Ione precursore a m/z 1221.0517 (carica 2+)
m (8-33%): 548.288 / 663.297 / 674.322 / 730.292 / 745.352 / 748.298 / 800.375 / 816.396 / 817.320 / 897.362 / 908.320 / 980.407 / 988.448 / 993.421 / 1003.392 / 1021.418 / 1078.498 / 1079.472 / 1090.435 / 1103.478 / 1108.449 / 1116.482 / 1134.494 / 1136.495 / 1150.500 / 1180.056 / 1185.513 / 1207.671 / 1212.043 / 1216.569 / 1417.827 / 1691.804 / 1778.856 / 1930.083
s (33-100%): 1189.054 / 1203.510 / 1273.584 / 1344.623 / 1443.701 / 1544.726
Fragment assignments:
548.288 y4
800.375 y6
897.362 b8
980.407 b9-H2O
988.448 y8
1078.498 y19++
1079.472 b10-H2O
1103.478 y9
1150.500 b11-H2O
1189.054 precursor-CH4SO++
1212.043 precursor-H2O++
1216.569 y10
1273.584 y11
1344.623 y12
1443.701 y13
1544.726 y14
1691.804 y15
1778.856 y16
Shortlist:
#1 VADTM(ox)ESFTVAGIDSTHDEMLR	0.99
Mods: oxidation on M5 | Explained intensity: 64% | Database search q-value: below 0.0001 | Neutral mass: 2440.089 Da | Order not fixed by the main ion series: V1-D3, T4-E6, S15-T16, H17-D18, E19-R22

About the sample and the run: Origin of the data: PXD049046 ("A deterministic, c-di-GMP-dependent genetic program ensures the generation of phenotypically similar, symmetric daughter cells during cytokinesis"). The sample under study is from Myxococcus xanthus. The study asks how the diguanylate cyclase DmxA is recruited to the cell division site in Myxococcus xanthus and how its cytokinesis-timed c-di-GMP burst yields phenotypically similar daughter cells. Proximity labelling with miniTurbo-tagged baits (DmxA, FtsK) versus an sfGFP-miniTurbo control was used in cephalexin-treated cells to find divisome partners. The digest was prepared with trypsin. Acquisition details: instrument Orbitrap Exploris 480, fragmentation HCD.